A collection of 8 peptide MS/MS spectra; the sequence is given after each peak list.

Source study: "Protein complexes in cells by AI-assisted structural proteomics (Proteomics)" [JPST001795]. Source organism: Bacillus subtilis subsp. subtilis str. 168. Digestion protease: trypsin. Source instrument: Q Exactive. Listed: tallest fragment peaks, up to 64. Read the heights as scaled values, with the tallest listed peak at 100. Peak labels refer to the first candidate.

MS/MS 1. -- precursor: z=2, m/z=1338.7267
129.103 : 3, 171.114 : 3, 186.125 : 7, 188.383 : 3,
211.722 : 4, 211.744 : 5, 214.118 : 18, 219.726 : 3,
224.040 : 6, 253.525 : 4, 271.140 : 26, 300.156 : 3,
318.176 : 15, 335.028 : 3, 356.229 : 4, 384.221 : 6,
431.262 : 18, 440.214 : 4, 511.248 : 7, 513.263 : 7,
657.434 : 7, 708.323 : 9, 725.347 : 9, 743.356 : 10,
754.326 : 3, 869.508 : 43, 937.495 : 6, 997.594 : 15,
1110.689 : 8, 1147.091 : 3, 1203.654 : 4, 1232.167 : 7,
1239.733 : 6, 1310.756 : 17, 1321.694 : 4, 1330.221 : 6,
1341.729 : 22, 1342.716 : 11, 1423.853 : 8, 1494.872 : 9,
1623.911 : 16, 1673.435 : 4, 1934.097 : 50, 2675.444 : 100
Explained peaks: 129.103 -> y1-H2O, 171.114 -> internal-GL, 186.125 -> a2, 214.118 -> b2, 271.140 -> b3, 300.156 -> internal-GLE, 318.176 -> y3, 356.229 -> a4, 384.221 -> b4, 431.262 -> y4, 440.214 -> internal-EPNV, 511.248 -> internal-PNVEA, 513.263 -> b5, 657.434 -> y6, 725.347 -> b7-H2O, 743.356 -> b7, 869.508 -> y8, 997.594 -> y9, 1110.689 -> y10, 1203.654 -> y22++, 1232.167 -> y23++, 1239.733 -> y11, 1310.756 -> y12, 1330.221 -> precursor-NH3++, 1423.853 -> y13, 1494.872 -> y14, 1623.911 -> y15, 1934.097 -> y18
Best hit: NVGLETEPNVEAIAELKPDLIIGNK
Posterior probability: 0.99
Runners-up: nothing close

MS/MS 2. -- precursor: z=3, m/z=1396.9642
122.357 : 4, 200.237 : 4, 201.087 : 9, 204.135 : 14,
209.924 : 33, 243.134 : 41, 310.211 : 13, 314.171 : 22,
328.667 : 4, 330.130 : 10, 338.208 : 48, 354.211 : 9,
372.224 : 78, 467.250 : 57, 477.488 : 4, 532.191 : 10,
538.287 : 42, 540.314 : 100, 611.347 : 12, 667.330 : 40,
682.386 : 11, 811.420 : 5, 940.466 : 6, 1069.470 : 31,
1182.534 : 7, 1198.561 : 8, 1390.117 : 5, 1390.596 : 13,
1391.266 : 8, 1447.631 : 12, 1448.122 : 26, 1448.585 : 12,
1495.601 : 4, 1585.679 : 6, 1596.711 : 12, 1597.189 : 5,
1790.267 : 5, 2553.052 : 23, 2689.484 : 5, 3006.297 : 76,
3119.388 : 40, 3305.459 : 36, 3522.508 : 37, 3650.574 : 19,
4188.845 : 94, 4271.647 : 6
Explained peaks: 201.087 -> internal-EA, 204.135 -> y2, 243.134 -> internal-LE, 310.211 -> a3, 314.171 -> internal-LEA, 330.130 -> internal-EAE, 338.208 -> b3, 354.211 -> y4-H2O, 372.224 -> y4, 467.250 -> b4, 538.287 -> b5, 540.314 -> y6, 611.347 -> y7, 667.330 -> b6, 682.386 -> y8, 940.466 -> y10, 1069.470 -> b10, 1198.561 -> y12, 1390.117 -> y25++, 1447.631 -> y26++, 1448.122 -> y26++ isotope, 1585.679 -> y15, 2553.052 -> y23
Best hit: [-17.0265]-QLLEAESEDAIIDIINQHDKDDDEEEEEEEAAPAPAGK
Posterior probability: 0.90
Runners-up: nothing close

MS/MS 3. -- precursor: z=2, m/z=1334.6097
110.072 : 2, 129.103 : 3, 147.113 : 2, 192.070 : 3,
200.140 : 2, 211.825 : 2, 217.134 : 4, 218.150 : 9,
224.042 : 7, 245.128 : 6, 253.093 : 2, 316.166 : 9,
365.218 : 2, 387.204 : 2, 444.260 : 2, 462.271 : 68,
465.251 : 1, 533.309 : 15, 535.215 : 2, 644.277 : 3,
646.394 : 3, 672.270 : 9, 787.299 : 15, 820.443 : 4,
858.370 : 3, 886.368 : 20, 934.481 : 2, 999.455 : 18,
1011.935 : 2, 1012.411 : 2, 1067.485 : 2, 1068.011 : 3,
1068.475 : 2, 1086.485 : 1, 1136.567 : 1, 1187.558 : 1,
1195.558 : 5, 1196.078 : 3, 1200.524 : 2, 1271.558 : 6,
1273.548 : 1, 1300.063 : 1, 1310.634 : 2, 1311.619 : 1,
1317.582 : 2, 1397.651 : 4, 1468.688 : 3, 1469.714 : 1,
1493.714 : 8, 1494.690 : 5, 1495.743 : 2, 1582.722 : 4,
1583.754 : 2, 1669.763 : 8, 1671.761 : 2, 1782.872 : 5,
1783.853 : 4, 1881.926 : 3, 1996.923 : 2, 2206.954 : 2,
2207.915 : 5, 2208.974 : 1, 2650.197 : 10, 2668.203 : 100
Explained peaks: 110.072 -> H immonium, 129.103 -> y1-H2O, 147.113 -> y1, 200.140 -> y2-H2O, 217.134 -> internal-PF-CO, 218.150 -> y2, 245.128 -> internal-PF, 253.093 -> internal-HD, 316.166 -> internal-APF, 365.218 -> y3, 387.204 -> internal-APFA, 444.260 -> y4-H2O, 462.271 -> y4, 533.309 -> y5, 535.215 -> b5, 644.277 -> a6, 646.394 -> y6, 672.270 -> b6, 787.299 -> b7, 820.443 -> y7, 858.370 -> a8, 886.368 -> b8, 934.481 -> y8, 999.455 -> b9, 1011.935 -> b18++, 1068.475 -> b19++, 1086.485 -> b10, 1136.567 -> y10, 1195.558 -> y22++, 1200.524 -> b11, 1271.558 -> b12, 1310.634 -> y11, 1397.651 -> y12, 1468.688 -> y13, 1582.722 -> y14, 1669.763 -> y15, 1782.872 -> y16, 1881.926 -> y17, 1996.923 -> y18, 2206.954 -> b20, 2668.203 -> precursor
Best hit: YDAANHDVISNASC[+71.0371]TTNC[+71.0371]LAPFAK
Posterior probability: 0.90
Runners-up: nothing close

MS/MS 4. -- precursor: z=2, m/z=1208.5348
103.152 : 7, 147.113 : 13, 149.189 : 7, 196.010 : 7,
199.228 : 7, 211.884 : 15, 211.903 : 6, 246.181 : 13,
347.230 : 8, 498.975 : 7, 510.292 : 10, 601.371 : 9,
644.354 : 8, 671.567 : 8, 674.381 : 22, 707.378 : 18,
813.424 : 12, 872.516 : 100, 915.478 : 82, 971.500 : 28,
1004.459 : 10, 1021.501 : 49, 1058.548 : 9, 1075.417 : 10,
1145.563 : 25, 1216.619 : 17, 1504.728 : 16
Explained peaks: 147.113 -> y1, 246.181 -> y2, 347.230 -> y3, 510.292 -> y4, 813.424 -> y7, 971.500 -> y9, 1058.548 -> y10, 1145.563 -> y11, 1216.619 -> y12, 1504.728 -> y15
Best hit: ASSGSSSSSSSSSNASSGTTTTYTVK
Posterior probability: 0.90
Runners-up: nothing close

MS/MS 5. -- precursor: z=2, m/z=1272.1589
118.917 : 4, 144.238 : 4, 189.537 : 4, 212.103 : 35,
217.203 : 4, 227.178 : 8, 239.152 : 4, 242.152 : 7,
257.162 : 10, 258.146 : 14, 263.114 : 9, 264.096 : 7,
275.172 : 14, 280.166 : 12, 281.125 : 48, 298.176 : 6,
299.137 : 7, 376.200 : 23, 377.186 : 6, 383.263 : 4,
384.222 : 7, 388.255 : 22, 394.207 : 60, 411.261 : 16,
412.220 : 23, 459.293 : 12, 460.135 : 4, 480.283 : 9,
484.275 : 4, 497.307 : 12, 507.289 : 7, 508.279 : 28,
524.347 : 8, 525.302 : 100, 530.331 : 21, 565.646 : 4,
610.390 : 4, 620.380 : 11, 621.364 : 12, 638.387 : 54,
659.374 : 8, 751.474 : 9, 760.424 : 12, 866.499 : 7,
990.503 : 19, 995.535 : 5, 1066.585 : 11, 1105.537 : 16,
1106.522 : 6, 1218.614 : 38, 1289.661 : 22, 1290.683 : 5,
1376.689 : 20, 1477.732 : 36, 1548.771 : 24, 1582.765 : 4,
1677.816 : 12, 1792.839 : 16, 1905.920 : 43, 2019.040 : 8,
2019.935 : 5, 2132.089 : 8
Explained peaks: 212.103 -> b2, 227.178 -> internal-IL, 242.152 -> internal-IQ, 257.162 -> y2-H2O, 258.146 -> y2-NH3, 275.172 -> y2, 280.166 -> internal-PSI-H2O, 281.125 -> b3-H2O, 298.176 -> internal-PSI, 299.137 -> b3, 384.222 -> a4, 388.255 -> y3, 394.207 -> b4-H2O, 411.261 -> internal-PSIL, 412.220 -> b4, 459.293 -> y4, 497.307 -> a5, 507.289 -> b5-H2O, 508.279 -> b5-NH3, 524.347 -> internal-PSILI, 525.302 -> b5, 530.331 -> y5, 610.390 -> a6, 620.380 -> b6-H2O, 621.364 -> b6-NH3, 638.387 -> b6, 659.374 -> y6, 751.474 -> b7, 760.424 -> y7, 866.499 -> b8, 990.503 -> y9, 995.535 -> b9, 1066.585 -> b10, 1105.537 -> y10, 1218.614 -> y11, 1289.661 -> y12, 1376.689 -> y13, 1477.732 -> y14, 1548.771 -> y15, 1677.816 -> y16, 1792.839 -> y17, 1905.920 -> y18, 2019.040 -> y19, 2132.089 -> y20
Best hit: NPSILILDEATSALDTETEAAIQK
Posterior probability: 0.99
Runners-up: nothing close

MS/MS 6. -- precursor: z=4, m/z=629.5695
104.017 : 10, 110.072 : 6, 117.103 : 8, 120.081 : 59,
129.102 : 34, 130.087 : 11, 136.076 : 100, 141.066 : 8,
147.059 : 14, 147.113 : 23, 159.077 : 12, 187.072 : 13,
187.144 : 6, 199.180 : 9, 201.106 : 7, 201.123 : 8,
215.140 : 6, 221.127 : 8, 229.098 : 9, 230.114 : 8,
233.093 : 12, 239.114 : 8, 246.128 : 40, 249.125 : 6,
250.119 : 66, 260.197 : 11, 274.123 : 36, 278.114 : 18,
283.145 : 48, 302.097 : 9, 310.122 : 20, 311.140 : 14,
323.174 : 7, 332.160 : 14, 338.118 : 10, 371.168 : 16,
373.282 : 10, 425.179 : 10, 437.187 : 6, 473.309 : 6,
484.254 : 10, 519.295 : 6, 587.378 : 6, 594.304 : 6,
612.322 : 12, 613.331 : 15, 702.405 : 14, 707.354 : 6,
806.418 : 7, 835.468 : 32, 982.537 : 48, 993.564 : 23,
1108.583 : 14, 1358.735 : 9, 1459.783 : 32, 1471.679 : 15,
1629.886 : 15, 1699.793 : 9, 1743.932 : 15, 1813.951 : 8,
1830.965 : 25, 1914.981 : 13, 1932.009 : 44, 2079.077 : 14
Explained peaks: 110.072 -> H immonium, 120.081 -> F immonium, 129.102 -> y1-H2O, 130.087 -> y1-NH3, 136.076 -> Y immonium, 147.113 -> y1, 187.144 -> y3++, 215.140 -> internal-IT, 221.127 -> internal-FT-CO, 239.114 -> internal-TH, 246.128 -> a2, 249.125 -> internal-FT, 260.197 -> y2, 274.123 -> b2, 283.145 -> internal-YF-CO, 310.122 -> internal-C[+71.0371]Y-CO, 311.140 -> internal-YF, 338.118 -> internal-C[+71.0371]Y, 373.282 -> y3, 437.187 -> b3, 587.378 -> y5, 702.405 -> y6, 993.564 -> y8, 1108.583 -> y9, 1358.735 -> y11, 1459.783 -> y12, 1629.886 -> y14, 1743.932 -> y15, 1813.951 -> y16-NH3, 1830.965 -> y16, 1914.981 -> y17-NH3, 1932.009 -> y17, 2079.077 -> y18
Best hit: VC[+71.0371]YFTSNGITHIDYKDVDLLK
Posterior probability: 0.90
Runners-up: nothing close

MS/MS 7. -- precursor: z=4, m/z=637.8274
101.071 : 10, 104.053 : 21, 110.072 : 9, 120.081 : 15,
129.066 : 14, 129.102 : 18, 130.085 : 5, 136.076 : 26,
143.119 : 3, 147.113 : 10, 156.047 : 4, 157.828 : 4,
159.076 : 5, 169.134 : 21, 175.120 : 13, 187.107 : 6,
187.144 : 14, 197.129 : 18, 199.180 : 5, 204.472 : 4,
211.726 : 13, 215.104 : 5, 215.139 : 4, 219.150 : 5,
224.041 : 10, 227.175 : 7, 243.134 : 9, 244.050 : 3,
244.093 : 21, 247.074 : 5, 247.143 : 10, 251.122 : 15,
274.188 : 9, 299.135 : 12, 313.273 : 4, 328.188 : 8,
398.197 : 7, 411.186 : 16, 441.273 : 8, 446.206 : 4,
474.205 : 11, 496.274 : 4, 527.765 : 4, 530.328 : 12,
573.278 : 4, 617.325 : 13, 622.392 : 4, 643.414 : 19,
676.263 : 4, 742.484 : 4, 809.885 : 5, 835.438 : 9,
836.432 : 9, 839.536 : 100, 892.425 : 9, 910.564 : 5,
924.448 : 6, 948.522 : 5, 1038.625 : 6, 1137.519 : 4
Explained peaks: 101.071 -> a2, 104.053 -> M immonium, 120.081 -> F immonium, 129.066 -> b2, 129.102 -> y1-H2O, 130.085 -> y1-NH3, 147.113 -> y1, 159.076 -> internal-GT, 169.134 -> internal-PV-CO, 197.129 -> internal-PV, 219.150 -> internal-VF-CO, 244.093 -> b3, 247.074 -> internal-DM, 247.143 -> internal-VF, 446.206 -> a5, 474.205 -> b5, 530.328 -> y5, 622.392 -> internal-PVIAQI, 643.414 -> y6, 742.484 -> y7, 839.536 -> y8, 892.425 -> b9, 910.564 -> y9, 1038.625 -> y11, 1137.519 -> b12
Best hit: GADMVFVTAGMGGGTGTGAAPVIAQIAK
Posterior probability: 0.90
Runners-up: nothing close

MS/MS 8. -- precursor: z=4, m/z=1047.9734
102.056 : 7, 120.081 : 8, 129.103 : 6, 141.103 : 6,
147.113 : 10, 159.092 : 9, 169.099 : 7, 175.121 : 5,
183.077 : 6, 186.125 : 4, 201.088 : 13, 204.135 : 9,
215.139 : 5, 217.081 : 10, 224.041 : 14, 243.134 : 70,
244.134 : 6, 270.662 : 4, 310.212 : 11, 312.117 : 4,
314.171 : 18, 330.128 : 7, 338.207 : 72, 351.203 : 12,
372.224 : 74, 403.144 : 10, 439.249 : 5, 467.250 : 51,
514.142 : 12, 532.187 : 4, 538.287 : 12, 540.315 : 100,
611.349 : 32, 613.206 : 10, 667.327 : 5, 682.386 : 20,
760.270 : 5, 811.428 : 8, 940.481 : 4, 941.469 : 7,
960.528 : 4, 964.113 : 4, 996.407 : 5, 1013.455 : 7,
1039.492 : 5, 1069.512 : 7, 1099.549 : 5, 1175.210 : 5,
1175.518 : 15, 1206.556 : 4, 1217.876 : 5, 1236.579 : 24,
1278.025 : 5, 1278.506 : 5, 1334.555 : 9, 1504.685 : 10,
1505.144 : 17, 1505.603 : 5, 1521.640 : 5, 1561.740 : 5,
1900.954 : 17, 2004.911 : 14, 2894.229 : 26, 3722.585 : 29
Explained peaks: 102.056 -> E immonium, 129.103 -> y1-H2O, 141.103 -> internal-AP-CO, 147.113 -> y1, 169.099 -> internal-AP, 183.077 -> internal-EA-H2O, 186.125 -> y2-H2O, 201.088 -> internal-EA, 204.135 -> y2, 215.139 -> internal-LE-CO, 217.081 -> internal-ES, 243.134 -> internal-LE, 270.662 -> y6++, 310.212 -> a3, 312.117 -> internal-EAE-H2O, 314.171 -> internal-LEA, 330.128 -> internal-EAE, 338.207 -> b3, 372.224 -> y4, 403.144 -> internal-SEDA, 467.250 -> b4, 538.287 -> b5, 540.315 -> y6, 611.349 -> y7, 667.327 -> b6, 682.386 -> y8, 811.428 -> y9, 940.481 -> y10, 1069.512 -> y11, 1217.876 -> y33+++, 1236.579 -> b22-NH3++, 2894.229 -> y26, 3722.585 -> y34
Best hit: [-17.0265]-QLLEAESEDAIIDIINQHDKDDDEEEEEEEAAPAPAGK
Posterior probability: 0.90
Runners-up: nothing close